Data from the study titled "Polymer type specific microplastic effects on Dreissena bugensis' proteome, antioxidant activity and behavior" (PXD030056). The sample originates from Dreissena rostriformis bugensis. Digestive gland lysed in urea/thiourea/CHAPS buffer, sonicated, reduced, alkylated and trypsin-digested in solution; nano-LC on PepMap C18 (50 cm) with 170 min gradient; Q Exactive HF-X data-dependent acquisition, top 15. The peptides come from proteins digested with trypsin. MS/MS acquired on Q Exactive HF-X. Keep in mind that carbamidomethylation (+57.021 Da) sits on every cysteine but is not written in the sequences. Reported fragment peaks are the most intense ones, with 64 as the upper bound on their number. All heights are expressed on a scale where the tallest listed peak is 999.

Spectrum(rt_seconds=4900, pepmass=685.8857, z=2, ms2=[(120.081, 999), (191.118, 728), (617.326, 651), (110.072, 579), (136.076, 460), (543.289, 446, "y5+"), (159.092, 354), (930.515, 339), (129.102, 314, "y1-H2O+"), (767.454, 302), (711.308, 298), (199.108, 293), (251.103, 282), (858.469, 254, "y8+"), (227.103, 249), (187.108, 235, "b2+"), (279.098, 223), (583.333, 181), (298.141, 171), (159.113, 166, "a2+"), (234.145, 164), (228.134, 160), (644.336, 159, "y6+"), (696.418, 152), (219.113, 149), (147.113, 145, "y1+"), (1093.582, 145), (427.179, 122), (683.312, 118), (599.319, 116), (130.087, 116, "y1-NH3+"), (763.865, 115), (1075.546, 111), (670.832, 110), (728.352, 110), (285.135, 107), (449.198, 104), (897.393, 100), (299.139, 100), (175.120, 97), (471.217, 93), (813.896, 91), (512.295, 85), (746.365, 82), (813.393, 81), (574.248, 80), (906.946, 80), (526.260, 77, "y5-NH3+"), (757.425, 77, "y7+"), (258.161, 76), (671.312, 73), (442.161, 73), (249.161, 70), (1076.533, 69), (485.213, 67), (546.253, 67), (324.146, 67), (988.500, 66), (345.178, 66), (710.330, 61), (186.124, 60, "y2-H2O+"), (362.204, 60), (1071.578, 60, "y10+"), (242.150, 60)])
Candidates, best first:
* SVLNVTLTPNQGK: 90%
Calculated monoisotopic mass: 1369.7565 Da; Explained intensity: 18%; Cleavages seen: 7 of 12; Order taken from the database: S1-V2, N4-V5, P9-G12